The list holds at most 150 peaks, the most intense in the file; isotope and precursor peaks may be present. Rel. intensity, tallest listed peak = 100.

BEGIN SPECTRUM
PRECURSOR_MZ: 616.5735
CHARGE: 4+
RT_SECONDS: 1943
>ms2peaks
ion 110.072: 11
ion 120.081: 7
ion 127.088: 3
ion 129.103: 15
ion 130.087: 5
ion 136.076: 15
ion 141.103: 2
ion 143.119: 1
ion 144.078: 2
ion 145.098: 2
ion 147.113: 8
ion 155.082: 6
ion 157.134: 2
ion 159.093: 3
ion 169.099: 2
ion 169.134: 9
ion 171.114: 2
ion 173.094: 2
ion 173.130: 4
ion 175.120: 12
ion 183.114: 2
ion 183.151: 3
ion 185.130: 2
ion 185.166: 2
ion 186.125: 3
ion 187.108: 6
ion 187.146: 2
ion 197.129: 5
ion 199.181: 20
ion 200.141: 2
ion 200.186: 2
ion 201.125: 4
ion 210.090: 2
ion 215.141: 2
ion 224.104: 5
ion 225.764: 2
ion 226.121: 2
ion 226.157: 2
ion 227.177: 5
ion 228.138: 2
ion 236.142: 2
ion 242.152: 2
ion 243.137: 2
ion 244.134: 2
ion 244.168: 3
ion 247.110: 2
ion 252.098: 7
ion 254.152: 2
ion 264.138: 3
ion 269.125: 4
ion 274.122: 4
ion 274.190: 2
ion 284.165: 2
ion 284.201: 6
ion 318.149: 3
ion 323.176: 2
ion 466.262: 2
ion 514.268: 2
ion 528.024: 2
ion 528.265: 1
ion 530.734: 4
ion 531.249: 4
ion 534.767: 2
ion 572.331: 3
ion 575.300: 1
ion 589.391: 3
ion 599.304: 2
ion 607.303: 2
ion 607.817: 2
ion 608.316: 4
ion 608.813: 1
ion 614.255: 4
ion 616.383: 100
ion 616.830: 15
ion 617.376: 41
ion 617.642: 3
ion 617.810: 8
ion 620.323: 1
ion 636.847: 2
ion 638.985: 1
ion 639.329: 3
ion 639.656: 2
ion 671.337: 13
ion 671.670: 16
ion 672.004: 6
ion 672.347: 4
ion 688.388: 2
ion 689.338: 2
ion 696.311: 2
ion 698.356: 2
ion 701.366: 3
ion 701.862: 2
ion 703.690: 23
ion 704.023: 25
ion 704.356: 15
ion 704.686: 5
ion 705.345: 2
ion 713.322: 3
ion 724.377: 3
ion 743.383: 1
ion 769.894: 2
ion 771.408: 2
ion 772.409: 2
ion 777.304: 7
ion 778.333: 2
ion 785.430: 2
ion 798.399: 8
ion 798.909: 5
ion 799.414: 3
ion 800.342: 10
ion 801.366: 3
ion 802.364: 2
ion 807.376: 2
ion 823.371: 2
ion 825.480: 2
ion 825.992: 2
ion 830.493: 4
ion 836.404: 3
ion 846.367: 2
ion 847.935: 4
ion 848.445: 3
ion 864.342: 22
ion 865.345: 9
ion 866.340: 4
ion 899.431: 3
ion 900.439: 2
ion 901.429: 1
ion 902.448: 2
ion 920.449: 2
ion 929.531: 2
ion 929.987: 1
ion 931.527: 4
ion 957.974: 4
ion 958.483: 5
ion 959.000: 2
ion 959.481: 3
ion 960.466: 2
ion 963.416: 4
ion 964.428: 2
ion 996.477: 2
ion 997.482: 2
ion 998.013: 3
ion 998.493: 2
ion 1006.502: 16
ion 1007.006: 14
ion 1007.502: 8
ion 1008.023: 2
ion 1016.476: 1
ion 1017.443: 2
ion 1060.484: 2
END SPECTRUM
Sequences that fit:
1. LIGAPPGYVGHEEGGQLTEQVRR | very high
Elemental formula: C107H171N33O34
Calculated mass: 2462.2666 Da
Precursor error: -0.7 ppm
Explained intensity: 33%
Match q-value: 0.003
Fragment matches: 110.072 [Imm-H] | 136.076 [Imm-Y] | 175.120 [y1] | 199.181 [a2] | 200.186 [a2 13C] | 226.121 [int(GAP)] | 227.177 [b2] | 242.152 [int(IGA)] | 284.201 [b3] | 514.268 [int(PPGYV)] | 636.847 [y11++] | 638.985 [y17+++] | 671.337 [y18+++] | 671.670 [y18+++ 13C] | 672.004 [y18+++ 13C2] | 689.338 [b14++] | 701.366 [y12++] | 701.862 [y12++ 13C] | 703.690 [y19+++] | 704.023 [y19+++ 13C] | 704.356 [y19+++ 13C2] | 704.686 [y19+++ 13C3] | 769.894 [y13++] | 771.408 [y6-NH3] | 798.399 [y14++] | 847.935 [y15++] | 920.449 [y16-H2O++] | 957.974 [y17++] | 958.483 [y17++ 13C] | 997.482 [y18-H2O++] | 1006.502 [y18++] | 1007.006 [y18++ 13C] | 1007.502 [y18++ 13C2]

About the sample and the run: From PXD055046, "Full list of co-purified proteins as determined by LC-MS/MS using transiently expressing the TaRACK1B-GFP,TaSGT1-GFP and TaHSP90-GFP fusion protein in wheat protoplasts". The sample originates from Triticum aestivum. Experimental condition: material: protoplasts; genotype: transient expression of TaSGT1-GFP; treatment: bait TaSGT1-GFP; time: 16 h after transfection; extract: immunoprecipitation eluate. The protein sample was treated with trypsin for digestion. Ion dissociation was performed by HCD.